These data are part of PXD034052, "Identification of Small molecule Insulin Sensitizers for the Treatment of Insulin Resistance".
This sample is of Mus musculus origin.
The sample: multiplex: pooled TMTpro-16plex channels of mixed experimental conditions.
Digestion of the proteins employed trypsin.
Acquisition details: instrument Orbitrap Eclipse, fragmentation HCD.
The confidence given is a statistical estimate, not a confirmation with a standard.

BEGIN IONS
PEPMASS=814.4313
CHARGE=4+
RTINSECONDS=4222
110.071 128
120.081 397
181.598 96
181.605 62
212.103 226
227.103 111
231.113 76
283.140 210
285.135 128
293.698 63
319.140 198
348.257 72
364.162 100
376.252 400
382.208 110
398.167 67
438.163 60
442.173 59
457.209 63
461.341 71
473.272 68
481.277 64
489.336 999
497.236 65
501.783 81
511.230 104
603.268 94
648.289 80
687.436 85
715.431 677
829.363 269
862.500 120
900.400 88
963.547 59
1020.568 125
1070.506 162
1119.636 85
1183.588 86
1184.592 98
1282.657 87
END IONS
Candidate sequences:
1. (tmtpro)-ALPEFTGVQTQDPNAVVIGLAPEHFHY | 90%
Chemical formula: C144[13C]7H225N35[15N]2O43
Calculated monoisotopic mass: 3253.6733 Da
Mass error: +7.0 ppm
Backbone bonds with an ion: 14 of 26
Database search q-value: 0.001
Source protein: Haloacid dehalogenase-like hydrolase domain-containing protein 2 (Hdhd2, Q3UGR5)
Protein positions: 98-124
Species: Mus musculus
Cleavage: one end was not made by the enzyme
Ion assignments:
110.071 → imm. H
120.081 → imm. F
212.103 → int. PN
227.103 → int. PE
283.140 → int. PNA
285.135 → int. HF
319.140 → y(2)
348.257 → a(1)
364.162 → int. PEH
376.252 → b(1)
382.208 → int. PNAV
398.167 → int. DPNA
461.341 → a(2)
481.277 → int. PNAVV
489.336 → b(2)
511.230 → int. PEHF
603.268 → y(4)
648.289 → int. PEHFH
687.436 → a(4)
715.431 → b(4)
829.363 → y(6)
862.500 → b(5)
900.400 → y(7)
963.547 → b(6)
1020.568 → b(7)
1070.506 → y(9)
1119.636 → b(8)
1183.588 → y(10)
1184.592 → y(10)+i
1282.657 → y(11)